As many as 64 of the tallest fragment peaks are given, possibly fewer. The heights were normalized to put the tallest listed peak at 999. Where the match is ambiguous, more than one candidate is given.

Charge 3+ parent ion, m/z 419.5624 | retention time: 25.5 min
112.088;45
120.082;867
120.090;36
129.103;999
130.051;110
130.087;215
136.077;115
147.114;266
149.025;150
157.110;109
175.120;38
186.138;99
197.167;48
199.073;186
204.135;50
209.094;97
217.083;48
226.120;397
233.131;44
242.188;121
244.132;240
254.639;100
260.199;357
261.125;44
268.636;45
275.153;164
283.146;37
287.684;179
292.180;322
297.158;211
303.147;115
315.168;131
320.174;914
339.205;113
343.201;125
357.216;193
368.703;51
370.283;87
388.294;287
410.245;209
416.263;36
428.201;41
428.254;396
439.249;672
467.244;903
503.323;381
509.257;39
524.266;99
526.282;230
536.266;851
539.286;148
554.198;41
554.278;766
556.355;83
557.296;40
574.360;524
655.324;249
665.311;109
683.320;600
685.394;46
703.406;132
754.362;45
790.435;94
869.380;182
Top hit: RYFSEADKIK
Probability: 0.99
Chemical formula: C57H89N15O17; Source protein: Inosine-5'-monophosphate dehydrogenase 2 (IMPDH2, P12268); Taxon: Homo sapiens
Assignments: 112.088 = Imm-R-NH3, 120.082 = Imm-F, 129.103 = y1-H2O, 130.087 = y1-NH3, 136.077 = Imm-Y, 147.114 = y1, 186.138 = y3-NH3^2, 199.073 = SE-H2O internal, 217.083 = SE internal, 242.188 = y2-H2O, 244.132 = DK internal, 260.199 = y2, 268.636 = b4-H2O^2, 287.684 = y5^2, 292.180 = a2, 303.147 = b2-NH3, 315.168 = ADK internal, 320.174 = b2, 343.201 = y6-H2O^2, 357.216 = DKI internal, 370.283 = y3-H2O, 388.294 = y3, 428.254 = ADKI internal, 439.249 = a3, 467.244 = b3, 503.323 = y4, 526.282 = a4, 536.266 = b4-H2O, 554.278 = b4, 556.355 = y5-H2O, 574.360 = y5, 655.324 = a5, 665.311 = b5-H2O, 683.320 = b5, 685.394 = y6-H2O, 703.406 = y6, 754.362 = b6, 790.435 = y7, 869.380 = b7

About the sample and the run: The biological material was derived from Homo sapiens. Ions fragmented via HCD.